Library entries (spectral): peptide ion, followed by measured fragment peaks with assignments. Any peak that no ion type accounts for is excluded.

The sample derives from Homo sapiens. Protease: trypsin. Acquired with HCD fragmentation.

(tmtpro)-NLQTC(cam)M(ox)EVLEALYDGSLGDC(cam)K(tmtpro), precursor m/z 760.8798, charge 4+
136.075 ... 88 <imm. Y>; 305.214 ... 26 <intact tag>; 419.255 ... 42 <b1>; 437.115 ... 12 <internal C(cam)M(ox)E>; 451.318 ... 100 <y1>;
532.341 ... 24 <b2>; 611.348 ... 28 <y2>; 660.399 ... 53 <b3>; 726.375 ... 26 <y3>; 783.396 ... 82 <y4>;
921.476 ... 24 <b5>; 1197.551 ... 13 <b7>; 1296.621 ... 12 <b8>
ID confidence: 0.99